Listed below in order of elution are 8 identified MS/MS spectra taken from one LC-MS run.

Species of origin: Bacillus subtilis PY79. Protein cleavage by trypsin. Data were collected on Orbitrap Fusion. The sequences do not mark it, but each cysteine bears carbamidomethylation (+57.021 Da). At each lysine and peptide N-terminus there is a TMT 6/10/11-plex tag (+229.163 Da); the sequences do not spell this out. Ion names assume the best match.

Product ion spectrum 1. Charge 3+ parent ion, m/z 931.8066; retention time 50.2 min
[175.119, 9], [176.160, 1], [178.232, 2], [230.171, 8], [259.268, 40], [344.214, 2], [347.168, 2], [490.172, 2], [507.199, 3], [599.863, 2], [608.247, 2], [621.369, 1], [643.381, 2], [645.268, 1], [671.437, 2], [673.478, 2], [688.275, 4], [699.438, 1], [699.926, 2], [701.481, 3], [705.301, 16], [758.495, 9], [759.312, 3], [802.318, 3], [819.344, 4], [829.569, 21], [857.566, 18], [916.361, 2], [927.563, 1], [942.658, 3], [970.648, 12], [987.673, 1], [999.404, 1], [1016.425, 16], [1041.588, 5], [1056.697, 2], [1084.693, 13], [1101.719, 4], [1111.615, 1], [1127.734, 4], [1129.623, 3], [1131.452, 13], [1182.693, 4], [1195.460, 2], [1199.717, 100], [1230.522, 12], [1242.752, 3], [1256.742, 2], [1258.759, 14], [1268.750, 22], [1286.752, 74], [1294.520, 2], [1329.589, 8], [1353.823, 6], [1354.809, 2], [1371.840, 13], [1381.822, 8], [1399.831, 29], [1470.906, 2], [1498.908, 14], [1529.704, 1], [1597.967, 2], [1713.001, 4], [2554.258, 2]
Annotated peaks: {"b7": 1199.717, "b8": 1286.752, "b9": 1399.831, "b8-H2O": 1268.750, "a4": 829.569, "b4": 857.566, "y9-CH4SO": 1016.425, "y6": 705.301, "a8": 1258.759, "b10": 1498.908, "y10-CH4SO": 1131.452, "a9": 1371.840, "b6": 1084.693, "y11-CH4SO": 1230.522, "b5": 970.648, "b3": 758.495, "y1": 175.119, "b9-H2O": 1381.822, "y12-CH4SO": 1329.589, "whole tag": 230.171, "y6-NH3": 688.275, "y7": 819.344, "b12": 1713.001, "b7-NH3": 1182.693, "a5": 942.658, "y4": 507.199, "y7-NH3": 802.318, "a2": 673.478, "y3": 347.168, "y5": 608.247, "y8-NH3": 916.361, "b1": 344.214, "a10": 1470.906, "a6": 1056.697, "y4-NH3": 490.172, "y10": 1195.460, "y11": 1294.520, "b11": 1597.967, "y14-CH4SO": 1529.704}
Proposed peptide: NKGVLNDSIVVDM[Oxidation]NNPTCGDR isolated at M+1 - very high
Calculated mass: 2791.3999 Da

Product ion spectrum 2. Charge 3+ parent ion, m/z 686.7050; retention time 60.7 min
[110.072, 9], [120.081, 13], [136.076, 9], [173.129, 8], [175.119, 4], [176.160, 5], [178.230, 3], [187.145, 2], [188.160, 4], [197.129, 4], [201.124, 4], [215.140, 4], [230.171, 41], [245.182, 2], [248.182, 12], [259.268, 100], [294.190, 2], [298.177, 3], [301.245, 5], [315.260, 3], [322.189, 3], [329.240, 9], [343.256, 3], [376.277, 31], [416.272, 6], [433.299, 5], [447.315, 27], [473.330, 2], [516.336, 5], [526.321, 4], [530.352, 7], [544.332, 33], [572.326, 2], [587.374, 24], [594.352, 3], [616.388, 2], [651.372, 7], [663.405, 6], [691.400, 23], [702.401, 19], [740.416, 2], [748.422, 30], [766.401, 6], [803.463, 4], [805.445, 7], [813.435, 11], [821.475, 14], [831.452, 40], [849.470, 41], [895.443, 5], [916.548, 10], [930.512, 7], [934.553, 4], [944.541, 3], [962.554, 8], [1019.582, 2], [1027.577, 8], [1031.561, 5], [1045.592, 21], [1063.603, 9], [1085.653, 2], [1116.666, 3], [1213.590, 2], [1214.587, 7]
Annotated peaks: {"b6": 849.470, "whole tag": 230.171, "b6-H2O": 831.452, "b3": 544.332, "y1": 376.277, "b5": 748.422, "y2": 447.315, "y4-CH4SO": 587.374, "b4": 691.400, "b8-H2O": 1045.592, "y5-CH4SO": 702.401, "a6": 821.475, "F immonium": 120.081, "b8": 1063.603, "b1": 329.240, "b7": 962.554, "int TV-CO": 173.129, "y4": 651.372, "y7-CH4SO": 930.512, "y3-CH4SO": 530.352, "y5": 766.401, "a4": 663.405, "b2": 416.272, "a1": 301.245, "y8-CH4SO": 1031.561, "a3": 516.336, "y6": 895.443, "int TL": 215.140, "int TV": 201.124, "b3-H2O": 526.321, "int TL-H2O": 197.129, "a7": 934.553, "y3": 594.352, "b7-H2O": 944.541, "int TL-CO": 187.145}
Proposed peptide: VSQFGTLTVEDGM[Oxidation]AK isolated at M+1 - very high
Calculated mass: 2056.0916 Da

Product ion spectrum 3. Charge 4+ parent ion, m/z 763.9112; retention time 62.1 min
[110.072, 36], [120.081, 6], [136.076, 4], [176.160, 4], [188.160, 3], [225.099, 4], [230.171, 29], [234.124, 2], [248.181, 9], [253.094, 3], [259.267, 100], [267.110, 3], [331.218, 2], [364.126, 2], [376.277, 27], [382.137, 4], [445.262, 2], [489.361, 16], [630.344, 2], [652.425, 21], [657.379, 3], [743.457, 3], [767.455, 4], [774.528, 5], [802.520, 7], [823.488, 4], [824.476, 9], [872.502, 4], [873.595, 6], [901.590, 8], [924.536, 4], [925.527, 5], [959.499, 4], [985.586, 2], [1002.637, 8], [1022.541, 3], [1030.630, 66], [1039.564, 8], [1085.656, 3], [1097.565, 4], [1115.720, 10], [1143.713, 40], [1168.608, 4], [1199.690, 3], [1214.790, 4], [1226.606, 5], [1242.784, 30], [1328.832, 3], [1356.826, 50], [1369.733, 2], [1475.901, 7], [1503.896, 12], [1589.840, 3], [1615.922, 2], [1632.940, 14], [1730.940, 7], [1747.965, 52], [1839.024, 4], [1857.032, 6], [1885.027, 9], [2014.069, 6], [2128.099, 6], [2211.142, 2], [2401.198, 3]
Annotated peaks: {"b5": 1030.630, "b11": 1747.965, "b8": 1356.826, "b6": 1143.713, "H immonium": 110.072, "b7": 1242.784, "whole tag": 230.171, "y1": 376.277, "y3": 652.425, "y2": 489.361, "b10": 1632.940, "b9": 1503.896, "a6": 1115.720, "b12": 1885.027, "y5": 824.476, "b4": 901.590, "y7": 1039.564, "a5": 1002.637, "a9": 1475.901, "b11-NH3": 1730.940, "b3": 802.520, "a4": 873.595, "b13": 2014.069, "b14": 2128.099, "F immonium": 120.081, "a12": 1857.032, "y6": 925.527, "a3": 774.528, "a7": 1214.790, "Y immonium": 136.076, "y8": 1168.608, "int DH-CO": 225.099, "y4": 767.455, "int EDH": 382.137, "int DH": 253.094, "int HE": 267.110, "y7-NH3": 1022.541, "a8": 1328.832, "b17": 2401.198, "b15-H2O": 2211.142, "b2": 445.262, "int EDH-H2O": 364.126, "b10-NH3": 1615.922, "b1": 331.218}
Proposed peptide: TNKVEIVNFEDHENTGN[Deamidated]YLK - high
Calculated mass: 3051.6122 Da

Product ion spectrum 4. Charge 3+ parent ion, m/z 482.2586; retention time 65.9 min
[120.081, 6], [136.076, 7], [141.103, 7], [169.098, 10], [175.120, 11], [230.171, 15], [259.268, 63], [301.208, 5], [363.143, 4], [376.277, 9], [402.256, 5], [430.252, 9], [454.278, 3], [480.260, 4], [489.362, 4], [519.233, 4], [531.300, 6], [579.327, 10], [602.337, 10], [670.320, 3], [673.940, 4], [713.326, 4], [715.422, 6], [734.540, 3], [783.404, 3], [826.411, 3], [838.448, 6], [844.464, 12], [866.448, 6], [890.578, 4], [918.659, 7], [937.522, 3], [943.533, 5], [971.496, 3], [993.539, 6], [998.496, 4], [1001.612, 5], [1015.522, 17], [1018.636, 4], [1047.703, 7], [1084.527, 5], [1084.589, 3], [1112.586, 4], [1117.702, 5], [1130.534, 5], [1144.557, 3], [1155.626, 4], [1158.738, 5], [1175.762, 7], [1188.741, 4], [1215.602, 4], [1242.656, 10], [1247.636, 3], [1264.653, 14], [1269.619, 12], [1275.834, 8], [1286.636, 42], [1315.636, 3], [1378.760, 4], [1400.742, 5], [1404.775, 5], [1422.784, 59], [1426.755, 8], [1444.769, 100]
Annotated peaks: {"precursor": 1444.769, "y9": 1015.522, "whole tag": 230.171, "y1": 175.120, "y5": 579.327, "b4": 602.337, "b2": 430.252, "b6": 866.448, "b3": 531.300, "a6": 838.448, "F immonium": 120.081, "b5": 715.422, "b1": 301.208, "a2": 402.256, "y9-NH3": 998.496, "y6-NH3": 713.326, "y4": 480.260, "b8": 1112.586, "y7-NH3": 826.411, "a8": 1084.589, "y10": 1144.557}
Proposed peptide: AETALEVFASR and a sodium ion in place of a proton (+21.982 Da), position not fixed by the fragments - high

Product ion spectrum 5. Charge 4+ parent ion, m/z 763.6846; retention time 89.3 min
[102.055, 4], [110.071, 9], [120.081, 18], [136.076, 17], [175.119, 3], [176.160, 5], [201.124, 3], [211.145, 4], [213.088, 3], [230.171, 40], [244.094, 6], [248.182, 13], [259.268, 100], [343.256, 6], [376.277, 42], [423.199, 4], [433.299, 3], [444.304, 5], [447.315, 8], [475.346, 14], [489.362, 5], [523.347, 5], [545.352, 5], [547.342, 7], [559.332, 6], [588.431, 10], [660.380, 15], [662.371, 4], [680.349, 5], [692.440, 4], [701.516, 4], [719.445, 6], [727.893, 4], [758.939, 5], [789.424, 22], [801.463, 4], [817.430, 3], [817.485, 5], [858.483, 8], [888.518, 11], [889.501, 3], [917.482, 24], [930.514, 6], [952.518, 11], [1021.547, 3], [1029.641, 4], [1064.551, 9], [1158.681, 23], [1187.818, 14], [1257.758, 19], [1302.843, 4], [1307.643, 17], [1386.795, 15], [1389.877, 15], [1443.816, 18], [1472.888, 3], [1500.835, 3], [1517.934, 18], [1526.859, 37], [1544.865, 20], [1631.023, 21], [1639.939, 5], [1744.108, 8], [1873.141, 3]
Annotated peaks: {"y1": 376.277, "whole tag": 230.171, "b6": 917.482, "b5": 789.424, "y10": 1631.023, "F immonium": 120.081, "y9": 1517.934, "b9": 1307.643, "b4": 660.380, "y8": 1389.877, "y2": 475.346, "y6": 1187.818, "y3": 588.431, "b7": 1064.551, "y11": 1744.108, "b1": 343.256, "b3": 545.352, "precursor-H2O 4+": 758.939, "b2": 444.304, "E immonium": 102.055, "y7": 1302.843, "y4": 701.516, "y12": 1873.141}
Proposed peptide: ITTN[Deamidated]EQFNELIQSDKEIIVK isolated at M+1 - high
Calculated mass: 3049.7156 Da

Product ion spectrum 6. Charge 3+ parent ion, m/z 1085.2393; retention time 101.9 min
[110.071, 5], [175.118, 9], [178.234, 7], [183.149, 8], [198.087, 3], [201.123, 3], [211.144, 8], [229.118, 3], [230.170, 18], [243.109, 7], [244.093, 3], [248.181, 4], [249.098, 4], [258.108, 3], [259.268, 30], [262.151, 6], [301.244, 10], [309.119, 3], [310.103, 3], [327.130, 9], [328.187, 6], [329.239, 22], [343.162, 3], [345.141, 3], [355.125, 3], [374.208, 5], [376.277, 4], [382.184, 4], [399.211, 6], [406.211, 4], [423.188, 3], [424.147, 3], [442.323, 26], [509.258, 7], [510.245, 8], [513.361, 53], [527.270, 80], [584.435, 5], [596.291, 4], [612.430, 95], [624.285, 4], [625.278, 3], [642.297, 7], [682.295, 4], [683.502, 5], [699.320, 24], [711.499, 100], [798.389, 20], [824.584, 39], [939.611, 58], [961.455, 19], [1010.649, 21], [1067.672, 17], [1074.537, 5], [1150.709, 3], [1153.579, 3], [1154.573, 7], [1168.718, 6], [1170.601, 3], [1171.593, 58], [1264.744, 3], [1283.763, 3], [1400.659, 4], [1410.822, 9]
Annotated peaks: {"b5": 711.499, "b4": 612.430, "y4": 527.270, "b7": 939.611, "y10": 1171.593, "b3": 513.361, "b6": 824.584, "b2": 442.323, "y6": 699.320, "b1": 329.239, "b8": 1010.649, "y7": 798.389, "y8": 961.455, "whole tag": 230.170, "b9": 1067.672, "a1": 301.244, "b12": 1410.822, "y1": 175.118, "int NDP": 327.130, "int PL-CO": 183.149, "y4-NH3": 510.245, "int PL": 211.144, "y5": 642.297, "y10-NH3": 1154.573, "int NQ": 243.109, "y4-H2O": 509.258, "b10": 1168.718, "y2": 262.151, "y3": 399.211, "int VLD": 328.187, "int PLY": 374.208, "H immonium": 110.071, "a5": 683.502, "a4": 584.435, "y9": 1074.537, "y12": 1400.659, "y3-NH3": 382.184, "y6-NH3": 682.295, "y5-H2O": 624.285, "b11-H2O": 1264.744, "int LD": 229.118, "int N[Deamidated]Q": 244.093, "int QE": 258.108, "y10-H2O": 1153.579, "int QES": 345.141, "int LND": 343.162, "int SL": 201.123, "b10-H2O": 1150.709}
Proposed peptide: VLAVVLDAGTNQESLLNDPLYVGN[Deamidated]QHSR isolated at M+1 - high
Calculated mass: 3251.6989 Da

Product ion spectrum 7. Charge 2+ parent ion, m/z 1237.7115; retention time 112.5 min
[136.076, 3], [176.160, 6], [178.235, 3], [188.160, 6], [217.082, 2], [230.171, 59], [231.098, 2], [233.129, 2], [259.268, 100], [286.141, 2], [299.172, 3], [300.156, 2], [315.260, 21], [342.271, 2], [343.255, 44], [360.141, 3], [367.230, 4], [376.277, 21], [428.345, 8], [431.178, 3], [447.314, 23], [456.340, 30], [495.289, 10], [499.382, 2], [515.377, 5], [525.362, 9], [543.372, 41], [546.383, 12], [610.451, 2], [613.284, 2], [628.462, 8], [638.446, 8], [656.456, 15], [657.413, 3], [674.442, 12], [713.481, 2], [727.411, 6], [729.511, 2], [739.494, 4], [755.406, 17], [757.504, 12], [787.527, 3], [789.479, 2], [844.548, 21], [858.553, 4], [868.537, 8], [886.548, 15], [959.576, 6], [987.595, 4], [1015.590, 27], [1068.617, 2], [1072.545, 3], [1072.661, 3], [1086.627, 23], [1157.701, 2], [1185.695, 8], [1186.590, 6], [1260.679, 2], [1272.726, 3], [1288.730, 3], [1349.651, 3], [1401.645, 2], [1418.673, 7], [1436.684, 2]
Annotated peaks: {"whole tag": 230.171, "b1": 343.255, "b3": 543.372, "b2": 456.340, "b7": 1015.590, "b8": 1086.627, "y2": 447.314, "a1": 315.260, "y6": 844.548, "y1": 376.277, "b6": 886.548, "b4": 656.456, "b5": 757.504, "y3": 546.383, "y4": 674.442, "b3-H2O": 525.362, "b4-H2O": 638.446, "a4": 628.462, "b6-H2O": 868.537, "b9": 1185.695, "a2": 428.345, "y7": 959.576, "a3": 515.377, "a7": 987.595, "a6": 858.553, "b5-H2O": 739.494, "y10": 1288.730, "y4-NH3": 657.413, "y8": 1072.661, "y5": 787.527, "int TEE": 360.141, "b10": 1272.726, "int GIQ": 299.172, "int TEEA": 431.178, "int TE": 231.098, "int LDG": 286.141, "b8-H2O": 1068.617, "a9": 1157.701, "int EAV": 300.156, "int SE": 217.082, "a5": 729.511}
Proposed peptide: LISITEEAVSELDGIQVAK isolated at M+1 - very high
Calculated mass: 2472.4093 Da

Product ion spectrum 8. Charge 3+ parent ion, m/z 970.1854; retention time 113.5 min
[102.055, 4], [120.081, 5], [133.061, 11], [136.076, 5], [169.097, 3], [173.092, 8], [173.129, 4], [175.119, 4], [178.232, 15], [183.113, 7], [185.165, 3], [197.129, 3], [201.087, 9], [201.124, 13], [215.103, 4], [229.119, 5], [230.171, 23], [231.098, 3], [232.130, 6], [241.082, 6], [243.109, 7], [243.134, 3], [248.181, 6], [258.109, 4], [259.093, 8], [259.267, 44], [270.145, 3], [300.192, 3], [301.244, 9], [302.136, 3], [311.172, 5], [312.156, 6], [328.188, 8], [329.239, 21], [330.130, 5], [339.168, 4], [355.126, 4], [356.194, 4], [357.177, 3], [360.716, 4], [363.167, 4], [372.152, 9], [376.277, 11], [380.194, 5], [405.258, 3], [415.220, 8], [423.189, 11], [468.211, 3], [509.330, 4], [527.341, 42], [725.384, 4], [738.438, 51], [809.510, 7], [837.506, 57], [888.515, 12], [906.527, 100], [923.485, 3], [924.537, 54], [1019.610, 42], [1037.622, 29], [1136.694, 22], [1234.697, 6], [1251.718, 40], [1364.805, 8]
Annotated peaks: {"b7-H2O": 906.527, "b6": 837.506, "b7": 924.537, "b5": 738.438, "b3": 527.341, "b8-H2O": 1019.610, "b10": 1251.718, "b8": 1037.622, "whole tag": 230.171, "b9": 1136.694, "b1": 329.239, "int SL": 201.124, "y1": 133.061, "a1": 301.244, "int AE": 201.087, "int NQE": 372.152, "int SLVD": 415.220, "b11": 1364.805, "int EE": 259.093, "int TA": 173.092, "int LVD": 328.188, "int NQ": 243.109, "int SL-H2O": 183.113, "a6": 809.510, "int EE-H2O": 241.082, "b10-NH3": 1234.697, "y2": 232.130, "int DL": 229.119, "int PNV": 311.172, "int AEE": 330.130, "int SL-CO": 173.129, "y2-NH3": 215.103, "int QE": 258.109, "int LNQ": 356.194, "E immonium": 102.055, "b3-H2O": 509.330, "int ELN-H2O": 339.168, "int ELN": 357.177, "int EE-CO": 231.098, "int TAE": 302.136, "int EL": 243.134, "int VSL": 300.192}
Proposed peptide: VPTPNVSLVDLVAELNQEVTAEEVN - high
Calculated mass: 2907.5280 Da